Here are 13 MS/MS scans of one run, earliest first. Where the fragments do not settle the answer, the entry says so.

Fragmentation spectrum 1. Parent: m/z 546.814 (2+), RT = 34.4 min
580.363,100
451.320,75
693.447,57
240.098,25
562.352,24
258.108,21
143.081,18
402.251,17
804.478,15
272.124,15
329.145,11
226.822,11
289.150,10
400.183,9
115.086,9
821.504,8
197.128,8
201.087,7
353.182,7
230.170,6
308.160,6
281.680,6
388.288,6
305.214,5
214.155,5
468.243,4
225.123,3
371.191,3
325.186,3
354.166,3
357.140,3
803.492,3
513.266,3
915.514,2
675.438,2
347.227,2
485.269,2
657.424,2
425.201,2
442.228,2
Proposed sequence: AAEQLEK(+304.21), high, 98%
Observed mass: 1091.613 Da
Peak labels:
580.363,100 (y2)
451.320,75 (y1)
693.447,57 (y3)
240.098,25 (int EQ-H2O)
562.352,24 (y2-H2O)
258.108,21 (int EQ)
143.081,18 (b2)
402.251,17 (y4-H2O^2+)
804.478,15 (y4-NH3)
272.124,15 (b3)
329.145,11 (int AEQ)
226.822,11 (none)
289.150,10 (none)
400.183,9 (b4)
115.086,9 (a2)
821.504,8 (y4)
197.128,8 (none)
201.087,7 (int AE)
353.182,7 (int EQL-H2O)
230.170,6 (none)
308.160,6 (none)
281.680,6 (none)
388.288,6 (none)
305.214,5 (whole tag)
214.155,5 (none)
468.243,4 (none)
225.123,3 (none)
371.191,3 (int EQL)
325.186,3 (none)
354.166,3 (none)
357.140,3 (none)
803.492,3 (y4-H2O)
513.266,3 (b5)
915.514,2 (none)
675.438,2 (y3-H2O)
347.227,2 (none)
485.269,2 (a5)
657.424,2 (none)
425.201,2 (none)
442.228,2 (int AEQL)

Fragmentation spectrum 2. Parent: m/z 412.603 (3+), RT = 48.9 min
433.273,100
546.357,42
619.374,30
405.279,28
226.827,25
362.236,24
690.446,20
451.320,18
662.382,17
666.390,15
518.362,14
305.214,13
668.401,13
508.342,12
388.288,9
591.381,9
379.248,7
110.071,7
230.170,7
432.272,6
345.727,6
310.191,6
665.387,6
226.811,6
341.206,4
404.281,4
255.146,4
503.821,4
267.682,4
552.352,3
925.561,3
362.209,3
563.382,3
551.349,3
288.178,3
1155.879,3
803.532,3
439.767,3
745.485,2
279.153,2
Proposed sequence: (+304.21)-GAIVT(-18.01)GK(+304.21), fairly high, 90%
Observed mass: 1234.787 Da
Peak labels:
433.273,100 (b2)
546.357,42 (b3)
619.374,30 (none)
405.279,28 (a2)
226.827,25 (none)
362.236,24 (b1)
690.446,20 (y4)
451.320,18 (y1)
662.382,17 (none)
666.390,15 (none)
518.362,14 (a3)
305.214,13 (whole tag)
668.401,13 (none)
508.342,12 (y2)
388.288,9 (none)
591.381,9 (y3)
379.248,7 (none)
110.071,7 (none)
230.170,7 (none)
432.272,6 (none)
345.727,6 (y4^2+)
310.191,6 (none)
665.387,6 (none)
226.811,6 (none)
341.206,4 (none)
404.281,4 (none)
255.146,4 (none)
503.821,4 (none)
267.682,4 (none)
552.352,3 (none)
925.561,3 (none)
362.209,3 (none)
563.382,3 (none)
551.349,3 (none)
288.178,3 (none)
1155.879,3 (none)
803.532,3 (y5)
439.767,3 (none)
745.485,2 (none)
279.153,2 (none)

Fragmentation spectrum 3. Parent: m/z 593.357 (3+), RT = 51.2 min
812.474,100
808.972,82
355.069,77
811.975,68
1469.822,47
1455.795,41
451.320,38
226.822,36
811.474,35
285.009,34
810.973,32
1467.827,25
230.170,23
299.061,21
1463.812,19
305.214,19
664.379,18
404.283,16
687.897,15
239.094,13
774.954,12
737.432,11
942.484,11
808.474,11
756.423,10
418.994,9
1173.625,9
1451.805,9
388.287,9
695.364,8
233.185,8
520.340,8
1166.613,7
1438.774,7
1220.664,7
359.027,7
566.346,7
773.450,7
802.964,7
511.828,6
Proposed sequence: (+304.21)-VK(+304.21)GEW(+3.99)DK(+304.21), low, 40%
Observed mass: 1777.049 Da
Peak labels:
812.474,100 (none)
808.972,82 (none)
355.069,77 (none)
811.975,68 (none)
1469.822,47 (none)
1455.795,41 (none)
451.320,38 (y1)
226.822,36 (none)
811.474,35 (none)
285.009,34 (none)
810.973,32 (none)
1467.827,25 (none)
230.170,23 (none)
299.061,21 (none)
1463.812,19 (none)
305.214,19 (whole tag)
664.379,18 (b6^2+)
404.283,16 (b1)
687.897,15 (y6^2+)
239.094,13 (none)
774.954,12 (none)
737.432,11 (none)
942.484,11 (y5)
808.474,11 (none)
756.423,10 (y3)
418.994,9 (none)
1173.625,9 (none)
1451.805,9 (none)
388.287,9 (none)
695.364,8 (none)
233.185,8 (none)
520.340,8 (none)
1166.613,7 (none)
1438.774,7 (none)
1220.664,7 (none)
359.027,7 (none)
566.346,7 (y2)
773.450,7 (none)
802.964,7 (none)
511.828,6 (b4^2+)

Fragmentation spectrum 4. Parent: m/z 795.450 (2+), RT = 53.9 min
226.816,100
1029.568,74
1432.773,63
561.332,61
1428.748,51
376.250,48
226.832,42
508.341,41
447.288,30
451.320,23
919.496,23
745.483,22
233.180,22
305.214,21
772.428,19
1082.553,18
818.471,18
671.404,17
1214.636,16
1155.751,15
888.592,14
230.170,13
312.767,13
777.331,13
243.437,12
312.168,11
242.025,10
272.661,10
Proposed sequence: (+304.21)-AANPNFYGK(+304.21), high, 99%
Taxon: Bdellovibrio bacteriovorus | Observed mass: 1588.885 Da
Peak labels:
226.816,100 (none)
1029.568,74 (y6)
1432.773,63 (none)
561.332,61 (b3)
1428.748,51 (none)
376.250,48 (b1)
226.832,42 (none)
508.341,41 (y2)
447.288,30 (b2)
451.320,23 (y1)
919.496,23 (b6)
745.483,22 (none)
233.180,22 (none)
305.214,21 (whole tag)
772.428,19 (b5)
1082.553,18 (b7)
818.471,18 (y4)
671.404,17 (y3)
1214.636,16 (y8)
1155.751,15 (none)
888.592,14 (none)
230.170,13 (none)
312.767,13 (none)
777.331,13 (none)
243.437,12 (none)
312.168,11 (none)
242.025,10 (none)
272.661,10 (none)

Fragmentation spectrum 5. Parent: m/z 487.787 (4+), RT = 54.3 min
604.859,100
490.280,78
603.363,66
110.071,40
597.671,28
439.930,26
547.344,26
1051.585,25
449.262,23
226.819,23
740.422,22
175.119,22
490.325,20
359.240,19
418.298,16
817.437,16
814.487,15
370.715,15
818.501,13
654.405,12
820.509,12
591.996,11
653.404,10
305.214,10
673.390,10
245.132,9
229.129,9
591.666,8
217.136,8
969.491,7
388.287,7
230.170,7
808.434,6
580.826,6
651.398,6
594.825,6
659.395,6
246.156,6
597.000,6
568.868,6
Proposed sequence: (+304.21)-LEK(+304.21)NDHLMLAR, high, 99%
Observed mass: 1947.119 Da
Peak labels:
604.859,100 (b5^2+)
490.280,78 (y4)
603.363,66 (y5)
110.071,40 (immonium H)
597.671,28 (none)
439.930,26 (none)
547.344,26 (b2)
1051.585,25 (none)
449.262,23 (b6^3+)
226.819,23 (none)
740.422,22 (y6)
175.119,22 (y1)
490.325,20 (b3^2+)
359.240,19 (y3)
418.298,16 (b1)
817.437,16 (none)
814.487,15 (none)
370.715,15 (y6^2+)
818.501,13 (none)
654.405,12 (none)
820.509,12 (none)
591.996,11 (none)
653.404,10 (none)
305.214,10 (whole tag)
673.390,10 (b6^2+)
245.132,9 (int LM)
229.129,9 (y2-NH3)
591.666,8 (none)
217.136,8 (int LM-CO)
969.491,7 (y8)
388.287,7 (none)
230.170,7 (none)
808.434,6 (none)
580.826,6 (none)
651.398,6 (none)
594.825,6 (none)
659.395,6 (none)
246.156,6 (y2)
597.000,6 (none)
568.868,6 (none)

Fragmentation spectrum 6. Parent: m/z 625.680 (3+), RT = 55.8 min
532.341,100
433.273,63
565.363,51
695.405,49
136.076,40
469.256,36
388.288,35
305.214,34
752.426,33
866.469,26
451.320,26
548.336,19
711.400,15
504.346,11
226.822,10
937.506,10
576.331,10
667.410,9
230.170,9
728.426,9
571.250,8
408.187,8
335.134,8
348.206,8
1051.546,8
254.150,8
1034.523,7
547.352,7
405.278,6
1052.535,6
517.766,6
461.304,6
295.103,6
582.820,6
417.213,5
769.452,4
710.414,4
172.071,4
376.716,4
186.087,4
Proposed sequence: (+304.21)-QVYGNAN(-17.03)LYNK(+304.21), medium, 75%
Observed mass: 1874.018 Da
Peak labels:
532.341,100 (b2)
433.273,63 (b1)
565.363,51 (y2)
695.405,49 (b3)
136.076,40 (immonium Y)
469.256,36 (none)
388.288,35 (none)
305.214,34 (whole tag)
752.426,33 (b4)
866.469,26 (b5)
451.320,26 (y1)
548.336,19 (y2-NH3)
711.400,15 (y3-NH3)
504.346,11 (a2)
226.822,10 (none)
937.506,10 (b6)
576.331,10 (none)
667.410,9 (a3)
230.170,9 (none)
728.426,9 (y3)
571.250,8 (none)
408.187,8 (none)
335.134,8 (int YGN)
348.206,8 (none)
1051.546,8 (none)
254.150,8 (none)
1034.523,7 (b7)
547.352,7 (y2-H2O)
405.278,6 (a1)
1052.535,6 (none)
517.766,6 (none)
461.304,6 (none)
295.103,6 (none)
582.820,6 (none)
417.213,5 (none)
769.452,4 (none)
710.414,4 (y3-H2O)
172.071,4 (int GN)
376.716,4 (none)
186.087,4 (int NA)

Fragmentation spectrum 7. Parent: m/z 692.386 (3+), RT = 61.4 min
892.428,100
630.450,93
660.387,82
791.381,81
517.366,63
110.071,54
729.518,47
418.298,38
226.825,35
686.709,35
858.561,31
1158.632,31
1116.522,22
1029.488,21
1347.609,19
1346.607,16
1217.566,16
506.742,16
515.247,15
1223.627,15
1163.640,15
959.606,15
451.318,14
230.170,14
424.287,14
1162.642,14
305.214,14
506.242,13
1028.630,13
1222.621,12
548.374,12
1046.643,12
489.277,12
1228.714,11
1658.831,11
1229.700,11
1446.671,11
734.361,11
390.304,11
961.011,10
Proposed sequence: (+304.21)-IVLVETSHTGNMGSVAR, fairly high, 90%
Observed mass: 2074.136 Da
Peak labels:
892.428,100 (y9)
630.450,93 (b3)
660.387,82 (none)
791.381,81 (y8)
517.366,63 (b2)
110.071,54 (immonium H)
729.518,47 (b4)
418.298,38 (b1)
226.825,35 (none)
686.709,35 (precursor-NH3^3+)
858.561,31 (b5)
1158.632,31 (none)
1116.522,22 (y11)
1029.488,21 (y10)
1347.609,19 (y13 isotope)
1346.607,16 (y13)
1217.566,16 (y12)
506.742,16 (y10-H2O^2+ isotope)
515.247,15 (y10^2+)
1223.627,15 (none)
1163.640,15 (none)
959.606,15 (b6)
451.318,14 (none)
230.170,14 (none)
424.287,14 (none)
1162.642,14 (none)
305.214,14 (whole tag)
506.242,13 (y10-H2O^2+)
1028.630,13 (b7-H2O)
1222.621,12 (none)
548.374,12 (none)
1046.643,12 (b7)
489.277,12 (y5)
1228.714,11 (none)
1658.831,11 (none)
1229.700,11 (none)
1446.671,11 (none)
734.361,11 (y7)
390.304,11 (a1)
961.011,10 (none)

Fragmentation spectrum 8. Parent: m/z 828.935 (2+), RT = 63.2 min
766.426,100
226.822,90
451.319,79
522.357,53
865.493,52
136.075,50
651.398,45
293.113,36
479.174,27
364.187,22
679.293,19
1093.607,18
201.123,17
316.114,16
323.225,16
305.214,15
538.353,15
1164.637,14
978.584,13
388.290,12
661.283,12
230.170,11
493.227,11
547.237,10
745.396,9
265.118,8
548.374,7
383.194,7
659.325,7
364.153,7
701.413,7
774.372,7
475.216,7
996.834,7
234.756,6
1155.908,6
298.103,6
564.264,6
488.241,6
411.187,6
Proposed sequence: SLYEADLVDEAK(+304.21), high, 99%
Observed mass: 1655.855 Da
Peak labels:
766.426,100 (y4)
226.822,90 (none)
451.319,79 (y1)
522.357,53 (y2)
865.493,52 (y5)
136.075,50 (immonium Y)
651.398,45 (y3)
293.113,36 (int YE)
479.174,27 (int YEAD)
364.187,22 (b3)
679.293,19 (b6)
1093.607,18 (y7)
201.123,17 (b2)
316.114,16 (int EAD)
323.225,16 (none)
305.214,15 (whole tag)
538.353,15 (none)
1164.637,14 (y8)
978.584,13 (y6)
388.290,12 (none)
661.283,12 (b6-H2O)
230.170,11 (none)
493.227,11 (b4)
547.237,10 (none)
745.396,9 (none)
265.118,8 (int YE-CO)
548.374,7 (none)
383.194,7 (none)
659.325,7 (none)
364.153,7 (int YEA)
701.413,7 (none)
774.372,7 (b7-H2O)
475.216,7 (b4-H2O)
996.834,7 (none)
234.756,6 (none)
1155.908,6 (none)
298.103,6 (int EAD-H2O)
564.264,6 (b5)
488.241,6 (none)
411.187,6 (none)

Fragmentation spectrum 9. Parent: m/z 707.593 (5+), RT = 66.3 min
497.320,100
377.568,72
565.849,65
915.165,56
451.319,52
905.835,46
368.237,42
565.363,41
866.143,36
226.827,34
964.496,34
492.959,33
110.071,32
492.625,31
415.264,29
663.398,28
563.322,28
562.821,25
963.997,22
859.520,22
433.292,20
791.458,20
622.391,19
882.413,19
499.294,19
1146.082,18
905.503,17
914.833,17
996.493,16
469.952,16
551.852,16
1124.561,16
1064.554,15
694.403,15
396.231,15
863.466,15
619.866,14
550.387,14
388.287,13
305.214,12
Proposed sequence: (+304.21)-QK(+304.21)QHLYSISDEQLRPYFPENK(+304.21) via the M+1 peak, fairly high, 90%
Observed mass: 3532.929 Da (M+1 peak)
Peak labels:
497.320,100 (b3^2+)
377.568,72 (b4^3+)
565.849,65 (b4^2+)
915.165,56 (b17^3+ isotope)
451.319,52 (y1)
905.835,46 (none)
368.237,42 (none)
565.363,41 (y2)
866.143,36 (none)
226.827,34 (none)
964.496,34 (y13^2+ isotope)
492.959,33 (none)
110.071,32 (immonium H)
492.625,31 (none)
415.264,29 (b5^3+)
663.398,28 (none)
563.322,28 (none)
562.821,25 (none)
963.997,22 (y13^2+)
859.520,22 (none)
433.292,20 (b2^2+)
791.458,20 (y4)
622.391,19 (b5^2+)
882.413,19 (none)
499.294,19 (none)
1146.082,18 (none)
905.503,17 (none)
914.833,17 (b17^3+)
996.493,16 (none)
469.952,16 (none)
551.852,16 (none)
1124.561,16 (none)
1064.554,15 (none)
694.403,15 (y3)
396.231,15 (y4^2+)
863.466,15 (none)
619.866,14 (none)
550.387,14 (none)
388.287,13 (none)
305.214,12 (whole tag)

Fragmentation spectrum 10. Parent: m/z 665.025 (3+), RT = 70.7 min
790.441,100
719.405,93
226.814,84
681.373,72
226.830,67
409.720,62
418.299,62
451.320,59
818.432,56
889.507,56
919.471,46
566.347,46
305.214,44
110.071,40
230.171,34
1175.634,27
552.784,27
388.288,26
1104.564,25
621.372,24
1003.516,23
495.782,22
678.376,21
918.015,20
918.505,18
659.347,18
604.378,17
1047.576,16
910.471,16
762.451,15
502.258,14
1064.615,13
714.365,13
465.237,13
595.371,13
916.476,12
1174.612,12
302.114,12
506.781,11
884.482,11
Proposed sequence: (+304.21)-LWDAVTGQHDK(+304.21)D, high, 99%
Observed mass: 1992.053 Da
Peak labels:
790.441,100 (b4)
719.405,93 (b3)
226.814,84 (none)
681.373,72 (y3)
226.830,67 (none)
409.720,62 (y4^2+)
418.299,62 (b1)
451.320,59 (none)
818.432,56 (y4)
889.507,56 (b5)
919.471,46 (none)
566.347,46 (y2)
305.214,44 (whole tag)
110.071,40 (immonium H)
230.171,34 (none)
1175.634,27 (b8)
552.784,27 (y7^2+)
388.288,26 (none)
1104.564,25 (y7)
621.372,24 (none)
1003.516,23 (y6)
495.782,22 (none)
678.376,21 (none)
918.015,20 (none)
918.505,18 (none)
659.347,18 (precursor-NH3^3+)
604.378,17 (b2)
1047.576,16 (b7)
910.471,16 (none)
762.451,15 (a4)
502.258,14 (y6^2+)
1064.615,13 (none)
714.365,13 (b10^2+)
465.237,13 (y5-NH3^2+)
595.371,13 (none)
916.476,12 (none)
1174.612,12 (none)
302.114,12 (int WD)
506.781,11 (none)
884.482,11 (none)

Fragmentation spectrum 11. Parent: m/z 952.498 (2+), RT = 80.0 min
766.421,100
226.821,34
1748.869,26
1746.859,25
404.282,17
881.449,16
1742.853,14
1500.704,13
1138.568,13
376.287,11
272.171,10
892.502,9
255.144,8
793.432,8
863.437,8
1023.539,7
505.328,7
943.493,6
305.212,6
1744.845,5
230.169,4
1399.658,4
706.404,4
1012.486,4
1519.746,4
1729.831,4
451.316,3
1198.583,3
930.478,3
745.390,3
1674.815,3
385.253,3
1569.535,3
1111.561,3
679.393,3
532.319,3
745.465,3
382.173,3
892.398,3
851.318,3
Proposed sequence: (+304.21)-VTSNSVMN(+0.98)SFFIPR, high, 99%
Observed mass: 1902.981 Da
Peak labels:
766.421,100 (y6)
226.821,34 (none)
1748.869,26 (none)
1746.859,25 (none)
404.282,17 (b1)
881.449,16 (y7)
1742.853,14 (none)
1500.704,13 (y13)
1138.568,13 (b8)
376.287,11 (a1)
272.171,10 (y2)
892.502,9 (b6)
255.144,8 (y2-NH3)
793.432,8 (b5)
863.437,8 (y7-H2O)
1023.539,7 (b7)
505.328,7 (b2)
943.493,6 (precursor-H2O^2+)
305.212,6 (whole tag)
1744.845,5 (none)
230.169,4 (none)
1399.658,4 (y12)
706.404,4 (b4)
1012.486,4 (y8)
1519.746,4 (b11)
1729.831,4 (none)
451.316,3 (none)
1198.583,3 (y10)
930.478,3 (none)
745.390,3 (none)
1674.815,3 (none)
385.253,3 (y3)
1569.535,3 (none)
1111.561,3 (y9)
679.393,3 (y5)
532.319,3 (y4)
745.465,3 (none)
382.173,3 (int SFF)
892.398,3 (none)
851.318,3 (none)

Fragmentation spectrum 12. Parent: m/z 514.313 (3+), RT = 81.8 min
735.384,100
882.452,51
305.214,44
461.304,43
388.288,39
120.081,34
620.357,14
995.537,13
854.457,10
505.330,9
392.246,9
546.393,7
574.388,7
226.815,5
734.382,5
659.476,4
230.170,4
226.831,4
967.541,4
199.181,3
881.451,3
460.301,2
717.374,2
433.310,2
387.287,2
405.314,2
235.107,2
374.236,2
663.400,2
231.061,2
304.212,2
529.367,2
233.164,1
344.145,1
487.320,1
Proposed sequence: not identified
Observed mass: 1539.917 Da

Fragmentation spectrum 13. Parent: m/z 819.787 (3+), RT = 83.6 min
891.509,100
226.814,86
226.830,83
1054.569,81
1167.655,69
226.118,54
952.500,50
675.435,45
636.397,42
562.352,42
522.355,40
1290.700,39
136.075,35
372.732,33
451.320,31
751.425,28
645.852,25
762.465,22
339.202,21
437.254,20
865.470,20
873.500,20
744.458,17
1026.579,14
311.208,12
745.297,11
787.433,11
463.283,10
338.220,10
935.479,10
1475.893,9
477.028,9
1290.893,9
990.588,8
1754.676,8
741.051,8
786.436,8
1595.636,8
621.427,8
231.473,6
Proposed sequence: (+304.21)-ASVLSEYLPQISNN(+0.98)NAK(+304.21), fairly high, 95%
Taxon: Bdellovibrio bacteriovorus | Observed mass: 2456.339 Da
Peak labels:
891.509,100 (b6)
226.814,86 (none)
226.830,83 (none)
1054.569,81 (b7)
1167.655,69 (b8)
226.118,54 (int PQ)
952.500,50 (y6)
675.435,45 (b4)
636.397,42 (y3)
562.352,42 (b3)
522.355,40 (y2)
1290.700,39 (y9)
136.075,35 (immonium Y)
372.732,33 (none)
451.320,31 (y1)
751.425,28 (y4)
645.852,25 (y9^2+)
762.465,22 (b5)
339.202,21 (int LPQ)
437.254,20 (none)
865.470,20 (y5)
873.500,20 (b6-H2O)
744.458,17 (b5-H2O)
1026.579,14 (a7)
311.208,12 (none)
745.297,11 (none)
787.433,11 (none)
463.283,10 (b2)
338.220,10 (none)
935.479,10 (y6-NH3)
1475.893,9 (none)
477.028,9 (none)
1290.893,9 (none)
990.588,8 (none)
1754.676,8 (none)
741.051,8 (none)
786.436,8 (none)
1595.636,8 (none)
621.427,8 (none)
231.473,6 (none)

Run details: Digestion: trypsin. Instrument | Orbitrap Fusion Lumos.